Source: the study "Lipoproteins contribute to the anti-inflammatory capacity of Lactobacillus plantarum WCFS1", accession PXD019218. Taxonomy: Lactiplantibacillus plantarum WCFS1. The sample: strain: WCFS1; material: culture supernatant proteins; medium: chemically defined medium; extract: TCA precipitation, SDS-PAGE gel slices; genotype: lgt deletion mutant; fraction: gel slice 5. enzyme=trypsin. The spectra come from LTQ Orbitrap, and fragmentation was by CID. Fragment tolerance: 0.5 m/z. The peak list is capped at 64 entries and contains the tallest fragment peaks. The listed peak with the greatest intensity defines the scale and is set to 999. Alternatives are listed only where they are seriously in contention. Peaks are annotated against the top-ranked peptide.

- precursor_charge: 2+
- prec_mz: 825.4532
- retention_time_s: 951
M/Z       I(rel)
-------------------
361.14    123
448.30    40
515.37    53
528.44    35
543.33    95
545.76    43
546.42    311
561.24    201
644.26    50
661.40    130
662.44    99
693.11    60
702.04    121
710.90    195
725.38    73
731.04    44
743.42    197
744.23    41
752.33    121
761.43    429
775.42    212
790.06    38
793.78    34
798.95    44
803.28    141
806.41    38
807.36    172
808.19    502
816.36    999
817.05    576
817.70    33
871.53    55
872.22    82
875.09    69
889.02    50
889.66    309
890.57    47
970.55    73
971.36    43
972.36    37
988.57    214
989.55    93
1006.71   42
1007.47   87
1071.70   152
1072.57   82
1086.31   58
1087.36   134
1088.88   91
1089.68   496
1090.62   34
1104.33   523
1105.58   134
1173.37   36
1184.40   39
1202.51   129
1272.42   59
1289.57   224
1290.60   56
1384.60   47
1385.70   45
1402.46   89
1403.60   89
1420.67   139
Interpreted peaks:
546.42: y5
661.40: y6 +N(deam)
775.42: y7 +N
889.66: y8 +N
988.57: y9 +V
1089.68: y10 +T
1202.51: y11 +I
1420.67: y13 +MS
710.90: y13^2+
448.30: b4
561.24: b5 +I
761.43: b7 +TV
1104.33: b10 +NNN(deam)
752.33: b14^2+
528.44: y5-H2O
871.53: y8-H2O
970.55: y9-H2O
543.33: b5-H2O
743.42: b7-H2O
1087.36: b10-NH3
1384.60: b13-H2O
361.14: b3 or y3
702.04: b13^2+ or y13-H2O^2+
1289.57: y12 or b12
816.36: p-H2O^2+
890.57: y8 M+1
1090.62: y10 M+1
Peptide matches:
1. TKMSITVNNN(deam)GKITK (confidence 99%)
Modifications: deamidation on N10 | Mass error: +6.1 ppm | Intensity explained: 62% | Bond coverage: 9 of 14 | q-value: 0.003 | Source protein: Lipoprotein, FMN-binding protein (lp_1070, F9UMN8) | Residues: 77-91 | Precursor neutral mass: 1648.892 Da | Stretches of unproven order: T1-K2, M3-S4, G11-T14